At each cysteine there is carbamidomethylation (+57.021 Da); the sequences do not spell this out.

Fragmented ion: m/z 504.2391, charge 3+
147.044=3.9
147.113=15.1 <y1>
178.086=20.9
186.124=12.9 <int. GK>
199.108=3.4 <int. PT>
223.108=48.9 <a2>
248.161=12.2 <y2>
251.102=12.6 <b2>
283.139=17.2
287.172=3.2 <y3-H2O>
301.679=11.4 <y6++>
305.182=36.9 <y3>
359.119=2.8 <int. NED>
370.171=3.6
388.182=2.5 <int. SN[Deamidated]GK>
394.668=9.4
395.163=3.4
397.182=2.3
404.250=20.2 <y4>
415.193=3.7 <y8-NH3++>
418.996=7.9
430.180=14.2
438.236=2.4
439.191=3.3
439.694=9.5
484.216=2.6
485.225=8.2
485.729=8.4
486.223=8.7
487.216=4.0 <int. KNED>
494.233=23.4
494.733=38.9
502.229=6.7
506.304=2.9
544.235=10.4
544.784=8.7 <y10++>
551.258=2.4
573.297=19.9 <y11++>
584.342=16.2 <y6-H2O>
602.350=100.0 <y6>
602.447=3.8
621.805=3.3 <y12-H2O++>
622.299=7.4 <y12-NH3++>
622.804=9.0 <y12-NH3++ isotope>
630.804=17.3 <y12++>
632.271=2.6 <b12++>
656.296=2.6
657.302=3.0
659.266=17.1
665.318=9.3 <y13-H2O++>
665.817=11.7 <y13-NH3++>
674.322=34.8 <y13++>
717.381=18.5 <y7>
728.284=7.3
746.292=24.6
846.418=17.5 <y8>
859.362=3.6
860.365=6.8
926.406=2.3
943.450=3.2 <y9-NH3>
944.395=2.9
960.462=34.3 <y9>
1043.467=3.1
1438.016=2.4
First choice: YSN[Deamidated]GKNEDPTVGTK (confidence 99%)
Molecular formula: C63H99N17O26 | Matched intensity: 63% | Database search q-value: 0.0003 | Measured neutral mass: 1509.695 Da | Residues the ladder does not order: P9-T10

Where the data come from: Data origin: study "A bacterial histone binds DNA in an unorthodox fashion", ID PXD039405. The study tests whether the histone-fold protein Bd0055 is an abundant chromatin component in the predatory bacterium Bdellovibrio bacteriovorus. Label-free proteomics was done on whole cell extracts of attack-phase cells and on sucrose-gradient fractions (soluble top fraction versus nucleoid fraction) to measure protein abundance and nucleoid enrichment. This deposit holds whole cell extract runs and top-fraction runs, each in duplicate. Sample conditions: organism: Bdellovibrio bacteriovorus; material: cells; extract: whole cell extract; method: Q Exactive, HCD, 120 min gradient. Proteolysis was carried out with trypsin. Fragment ions were generated by HCD.